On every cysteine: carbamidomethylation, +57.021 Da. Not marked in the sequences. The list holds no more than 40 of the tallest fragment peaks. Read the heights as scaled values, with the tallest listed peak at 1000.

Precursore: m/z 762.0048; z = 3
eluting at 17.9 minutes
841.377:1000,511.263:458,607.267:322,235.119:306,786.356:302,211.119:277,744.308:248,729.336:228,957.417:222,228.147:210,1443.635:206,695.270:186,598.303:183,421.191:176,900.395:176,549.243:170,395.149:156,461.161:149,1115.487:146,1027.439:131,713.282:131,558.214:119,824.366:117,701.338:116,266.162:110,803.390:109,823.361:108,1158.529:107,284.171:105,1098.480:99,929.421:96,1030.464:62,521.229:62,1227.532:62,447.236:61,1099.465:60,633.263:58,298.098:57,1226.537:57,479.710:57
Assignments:
284.171  y2
447.236  y3
607.267  y4
841.377  y6
421.191  y6++
1027.439  y8
1098.480  y9
1226.537  y11
228.147  b2
511.263  b5
598.303  b6
729.336  b7
786.356  b8
900.395  b9
957.417  b10
1115.487  b12
1443.635  b16
266.162  y2-H2O
211.119  b2-NH3
521.229  b11-NH3++
549.243  b12-H2O++
701.338  a7
929.421  a10
235.119  int PH
298.098  int HC
395.149  int PHC
461.161  int HCY
558.214  int PHCY
695.270  int PHCYH
1227.532  y11 M+1
Peptide matches:
1. ARPADSMGNGTGAAADPHCYHK: very strong, 99%
PTMs: only the fixed ones; Calculated mass: 2282.9909 Da; Cleavages seen: 15 of 21; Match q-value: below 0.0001; Protein's organism: Leishmania mexicana; Precursor neutral mass: 2282.993 Da; Order not fixed by the main ion series: A1-R2, P3-D5, A15-D16, P17-H18, H21-K22

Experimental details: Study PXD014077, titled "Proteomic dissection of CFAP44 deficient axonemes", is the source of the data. The specimen is from Leishmania mexicana MHOM/GT/2001/U1103. Conditions of this sample: strain: MHOM/GT/2001/U1103 Cas9 T7; material: flagellar skeletons (axonemes) of promastigotes; genotype: parental (Cas9 T7); extract: detergent- and salt-insoluble flagellar skeleton fraction. Digestion: trypsin. For these measurements the instrument was Q Exactive and fragmentation was done by HCD.